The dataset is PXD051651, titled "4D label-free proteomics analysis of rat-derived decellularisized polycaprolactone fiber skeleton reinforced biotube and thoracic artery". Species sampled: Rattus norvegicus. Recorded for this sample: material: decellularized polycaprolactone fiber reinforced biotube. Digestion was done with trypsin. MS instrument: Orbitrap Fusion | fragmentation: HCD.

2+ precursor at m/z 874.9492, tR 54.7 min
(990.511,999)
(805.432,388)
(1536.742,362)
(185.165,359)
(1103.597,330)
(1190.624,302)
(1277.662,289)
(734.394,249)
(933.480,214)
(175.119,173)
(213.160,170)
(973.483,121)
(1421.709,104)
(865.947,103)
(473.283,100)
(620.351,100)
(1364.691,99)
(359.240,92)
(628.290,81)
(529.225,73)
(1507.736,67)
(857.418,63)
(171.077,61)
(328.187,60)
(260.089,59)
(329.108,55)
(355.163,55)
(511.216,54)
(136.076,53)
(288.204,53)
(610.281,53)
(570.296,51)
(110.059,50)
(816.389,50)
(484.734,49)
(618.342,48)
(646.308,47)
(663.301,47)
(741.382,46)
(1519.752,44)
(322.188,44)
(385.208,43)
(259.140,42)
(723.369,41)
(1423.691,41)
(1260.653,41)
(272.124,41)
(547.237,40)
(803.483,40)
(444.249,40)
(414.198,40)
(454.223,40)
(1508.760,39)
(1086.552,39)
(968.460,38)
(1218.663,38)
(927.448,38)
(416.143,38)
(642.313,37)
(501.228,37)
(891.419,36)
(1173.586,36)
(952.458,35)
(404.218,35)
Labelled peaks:
y1 +R	175.119
y2 +I	288.204
y3 +A	359.240
y4 +N	473.283
y5 +F	620.351
y6 +N	734.394
y7 +A	805.432
y9 +GQ	990.511
y10 +L	1103.597
y11 +S	1190.624
y12 +S	1277.662
y13 +S	1364.691
y14 +G	1421.709
y15 +D	1536.742
b2 +LV	213.160
b3 +D	328.187
b4 +G	385.208
b7 +SSS	646.308
y9-NH3	973.483
b7-H2O	628.290
b8-H2O	741.382
b10-NH3	927.448
a2	185.165
p-H2O 2+	865.947
internal DGS	260.089
internal VDG	272.124
Rank 1: LVDGSSSLGQANFNAIR (99%)
Elemental formula: C74H121N23O26 | Theoretical neutral mass: 1747.8853 Da | Error: -0.8 ppm | Cleavages seen: 14 of 16 | Precursor neutral mass: 1747.884 Da | Peptide ends: one end was not made by the enzyme | Residues whose order the peaks leave open: L1-V2, G9-Q10